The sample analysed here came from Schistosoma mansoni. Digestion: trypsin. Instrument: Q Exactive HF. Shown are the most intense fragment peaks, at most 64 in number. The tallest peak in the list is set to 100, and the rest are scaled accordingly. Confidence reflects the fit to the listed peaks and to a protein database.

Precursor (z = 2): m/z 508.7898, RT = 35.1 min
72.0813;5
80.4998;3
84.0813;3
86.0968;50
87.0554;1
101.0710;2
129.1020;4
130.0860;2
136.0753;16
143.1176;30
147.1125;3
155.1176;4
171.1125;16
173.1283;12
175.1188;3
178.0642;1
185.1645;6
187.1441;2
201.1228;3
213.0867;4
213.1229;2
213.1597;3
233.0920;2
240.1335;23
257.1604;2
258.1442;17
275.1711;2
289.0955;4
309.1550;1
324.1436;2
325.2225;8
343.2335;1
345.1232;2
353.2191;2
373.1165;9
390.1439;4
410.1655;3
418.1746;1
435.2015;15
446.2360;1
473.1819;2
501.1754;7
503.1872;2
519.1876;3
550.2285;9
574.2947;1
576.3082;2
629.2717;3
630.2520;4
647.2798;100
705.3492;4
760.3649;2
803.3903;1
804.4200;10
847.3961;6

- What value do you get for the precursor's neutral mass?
  Multiplying (m/z − 1.00728) by 2 gives a neutral mass of 1015.565 Da.

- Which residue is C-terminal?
  Arginine, symbol R.

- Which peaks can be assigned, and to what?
  72.0813 → imm V
86.0968 → imm L/I
87.0554 → imm N
175.1188 → y1
185.1645 → a2
213.1597 → b2
576.3082 → y5
705.3492 → y6
804.4200 → y7

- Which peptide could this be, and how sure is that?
  VIVENLSSR
Chance of being right: 0.98
Apparently also in the isolation window: GLSIPDC[Carbamidomethyl]QK/2 at m/z 509.25, with y1 147.1125, b2 171.1125, b3 258.1442, y2 275.1711, y3 435.2015, y4 550.2285, y5 647.2798, y6 760.3649, y7 847.3961